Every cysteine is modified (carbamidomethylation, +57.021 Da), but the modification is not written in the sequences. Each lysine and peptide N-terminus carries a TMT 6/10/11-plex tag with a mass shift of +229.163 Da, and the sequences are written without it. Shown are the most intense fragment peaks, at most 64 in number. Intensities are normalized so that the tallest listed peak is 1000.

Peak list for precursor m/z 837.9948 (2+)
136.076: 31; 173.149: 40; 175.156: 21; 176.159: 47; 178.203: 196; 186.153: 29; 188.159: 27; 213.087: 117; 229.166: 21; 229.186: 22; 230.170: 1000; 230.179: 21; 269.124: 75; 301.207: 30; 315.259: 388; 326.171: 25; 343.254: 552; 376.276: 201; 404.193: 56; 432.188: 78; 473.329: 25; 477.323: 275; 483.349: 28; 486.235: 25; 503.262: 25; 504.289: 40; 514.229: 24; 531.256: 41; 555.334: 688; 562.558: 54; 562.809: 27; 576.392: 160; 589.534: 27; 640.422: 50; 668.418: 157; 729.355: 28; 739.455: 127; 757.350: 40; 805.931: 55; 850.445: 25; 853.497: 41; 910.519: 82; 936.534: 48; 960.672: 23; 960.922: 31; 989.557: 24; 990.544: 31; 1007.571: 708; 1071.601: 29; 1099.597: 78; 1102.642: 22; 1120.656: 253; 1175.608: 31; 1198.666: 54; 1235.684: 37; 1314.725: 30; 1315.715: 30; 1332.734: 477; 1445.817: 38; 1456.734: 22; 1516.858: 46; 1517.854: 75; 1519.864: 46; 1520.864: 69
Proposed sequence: LPDLPGNYVTK (prob. 99%)
Modified residues: only the fixed ones | Formula: C72[13C]8H129N15[15N]2O21 | Precursor error: -0.5 ppm | Share of listed intensity explained: 82% | Protein match: Pregnancy zone protein (Pzp, Q61838) | Species: Mus musculus | Order taken from the database: none
Explained peaks:
136.076: 31 Imm-Y; 173.149: 40 unknown; 175.156: 21 unknown; 176.159: 47 unknown; 178.203: 196 unknown; 186.153: 29 unknown; 188.159: 27 unknown; 213.087: 117 internal PD; 229.166: 21 unknown; 229.186: 22 unknown; 230.170: 1000 tag ion; 230.179: 21 unknown; 269.124: 75 internal PGN; 301.207: 30 unknown; 315.259: 388 a1+; 326.171: 25 internal PDL; 343.254: 552 b1+; 376.276: 201 y1+; 404.193: 56 unknown; 432.188: 78 internal PGNY; 473.329: 25 unknown; 477.323: 275 y2+; 483.349: 28 unknown; 486.235: 25 unknown; 503.262: 25 unknown; 504.289: 40 y7++; 514.229: 24 unknown; 531.256: 41 internal PGNYV; 555.334: 688 b3+; 562.558: 54 unknown; 562.809: 27 unknown; 576.392: 160 y3+; 589.534: 27 unknown; 640.422: 50 a4+; 668.418: 157 b4+; 729.355: 28 unknown; 739.455: 127 y4+; 757.350: 40 unknown; 805.931: 55 unknown; 850.445: 25 unknown; 853.497: 41 y5+; 910.519: 82 y6+; 936.534: 48 b7+; 960.672: 23 unknown; 960.922: 31 unknown; 989.557: 24 y7-H2O+; 990.544: 31 y7-NH3+; 1007.571: 708 y7+; 1071.601: 29 a8+; 1099.597: 78 b8+; 1102.642: 22 y8-H2O+; 1120.656: 253 y8+; 1175.608: 31 unknown; 1198.666: 54 b9+; 1235.684: 37 y9+; 1314.725: 30 y10-H2O+; 1315.715: 30 y10-NH3+; 1332.734: 477 y10+; 1445.817: 38 unknown; 1456.734: 22 unknown; 1516.858: 46 unknown; 1517.854: 75 unknown; 1519.864: 46 unknown; 1520.864: 69 unknown

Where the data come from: Biological source: Mus musculus. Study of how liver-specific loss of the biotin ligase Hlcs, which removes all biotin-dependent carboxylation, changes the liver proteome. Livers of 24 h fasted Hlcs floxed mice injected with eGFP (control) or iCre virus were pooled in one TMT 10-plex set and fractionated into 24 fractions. Conditions of this sample: run type: fraction series; material: liver; genotype: Hlcs floxed; time: 24 h fasted; tmt mix: eGFP-injected control and iCre-injected Hlcs liver knockout; fraction: 10. Proteolysis: trypsin. Fragmentation by HCD; spectra measured on Orbitrap Fusion Lumos.